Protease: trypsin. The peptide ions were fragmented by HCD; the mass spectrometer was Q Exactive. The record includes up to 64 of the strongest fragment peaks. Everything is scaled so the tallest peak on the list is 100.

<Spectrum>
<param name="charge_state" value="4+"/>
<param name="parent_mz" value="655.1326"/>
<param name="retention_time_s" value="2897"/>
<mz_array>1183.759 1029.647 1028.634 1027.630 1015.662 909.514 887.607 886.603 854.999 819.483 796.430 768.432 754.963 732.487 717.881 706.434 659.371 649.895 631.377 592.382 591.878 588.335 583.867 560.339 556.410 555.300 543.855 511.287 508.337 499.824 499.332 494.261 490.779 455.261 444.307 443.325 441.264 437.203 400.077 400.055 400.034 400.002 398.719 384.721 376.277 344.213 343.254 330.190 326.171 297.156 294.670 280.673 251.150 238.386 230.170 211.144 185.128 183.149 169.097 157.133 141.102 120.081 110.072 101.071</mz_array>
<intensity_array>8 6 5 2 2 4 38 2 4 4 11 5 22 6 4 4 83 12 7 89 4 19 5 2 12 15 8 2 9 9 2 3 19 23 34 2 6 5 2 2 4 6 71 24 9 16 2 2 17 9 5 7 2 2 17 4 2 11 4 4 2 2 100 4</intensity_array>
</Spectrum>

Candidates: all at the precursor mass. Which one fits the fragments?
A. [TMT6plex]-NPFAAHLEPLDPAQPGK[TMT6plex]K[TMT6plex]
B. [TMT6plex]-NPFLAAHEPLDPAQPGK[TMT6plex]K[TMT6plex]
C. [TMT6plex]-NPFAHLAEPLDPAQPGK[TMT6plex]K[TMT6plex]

Chosen: C ([TMT6plex]-NPFAHLAEPLDPAQPGK[TMT6plex]K[TMT6plex]). Count of matched b and y ions: 19 for A, 18 for B and 24 for C.

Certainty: 99%
Peak annotations: 101.071 = immonium Q, 110.072 = immonium H, 120.081 = immonium F, 141.102 = internal PA-CO, 157.133 = internal LA-CO, 169.097 = internal PA, 183.149 = internal PL-CO, 185.128 = internal LA, 211.144 = internal PL, 230.170 = whole tag, 251.150 = internal HL, 297.156 = internal PAQ, 326.171 = internal PLD, 344.213 = b1, 376.277 = y1, 398.719 = b5^2, 441.264 = b2, 444.307 = y4^2, 455.261 = b6^2, 490.779 = b7^2, 494.261 = internal PLDPA, 499.824 = y5-NH3^2, 508.337 = y5^2, 543.855 = y6^2, 555.300 = b8^2, 560.339 = a3, 583.867 = y7-NH3^2, 588.335 = b3, 592.382 = y7^2, 631.377 = a4, 649.895 = y8^2, 659.371 = b4, 706.434 = y9^2, 717.881 = b11^2, 754.963 = y10^2, 768.432 = a5, 796.430 = b5, 819.483 = y11^2, 854.999 = y12^2, 887.607 = y4, 909.514 = b6, 1015.662 = y5, 1183.759 = y7